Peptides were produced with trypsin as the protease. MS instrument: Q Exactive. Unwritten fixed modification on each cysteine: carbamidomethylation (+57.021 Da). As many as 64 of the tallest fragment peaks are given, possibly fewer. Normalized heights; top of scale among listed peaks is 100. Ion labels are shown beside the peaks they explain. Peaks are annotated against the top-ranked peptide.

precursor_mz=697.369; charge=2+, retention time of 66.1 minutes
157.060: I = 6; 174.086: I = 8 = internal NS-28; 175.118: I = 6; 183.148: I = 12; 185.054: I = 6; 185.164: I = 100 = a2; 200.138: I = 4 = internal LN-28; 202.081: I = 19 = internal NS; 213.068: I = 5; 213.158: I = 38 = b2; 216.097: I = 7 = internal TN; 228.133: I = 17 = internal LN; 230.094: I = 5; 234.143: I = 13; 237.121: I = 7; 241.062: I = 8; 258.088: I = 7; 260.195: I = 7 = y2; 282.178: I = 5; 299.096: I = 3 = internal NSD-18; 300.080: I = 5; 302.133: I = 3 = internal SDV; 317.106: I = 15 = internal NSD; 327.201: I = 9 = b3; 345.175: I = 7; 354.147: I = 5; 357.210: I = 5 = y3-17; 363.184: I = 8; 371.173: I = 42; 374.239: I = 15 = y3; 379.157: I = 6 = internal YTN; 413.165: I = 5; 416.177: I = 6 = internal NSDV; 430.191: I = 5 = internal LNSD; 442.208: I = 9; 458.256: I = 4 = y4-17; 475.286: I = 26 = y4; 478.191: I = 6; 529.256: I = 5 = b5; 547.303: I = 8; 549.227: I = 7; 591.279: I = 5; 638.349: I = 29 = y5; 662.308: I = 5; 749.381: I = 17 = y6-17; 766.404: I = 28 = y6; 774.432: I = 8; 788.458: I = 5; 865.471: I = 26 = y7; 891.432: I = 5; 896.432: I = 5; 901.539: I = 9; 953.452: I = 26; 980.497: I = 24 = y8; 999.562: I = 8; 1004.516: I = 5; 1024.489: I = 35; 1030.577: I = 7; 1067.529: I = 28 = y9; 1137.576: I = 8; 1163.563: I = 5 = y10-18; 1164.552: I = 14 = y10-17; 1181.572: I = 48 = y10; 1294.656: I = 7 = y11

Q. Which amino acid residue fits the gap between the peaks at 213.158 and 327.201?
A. The gap amounts to 114.043; the matching residue is asparagine (N) at residue mass 114.043.

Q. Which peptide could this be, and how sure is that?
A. VLNSDVQYTNLK
Probability: 99%
Competing matches: -

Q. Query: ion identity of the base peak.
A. The ion at m/z 185.164 is a2, corresponding to the first 2 residues (VL), charge 1+, minus CO.

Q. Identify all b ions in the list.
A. b2, b3 and b5.

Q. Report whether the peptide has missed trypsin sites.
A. It has none.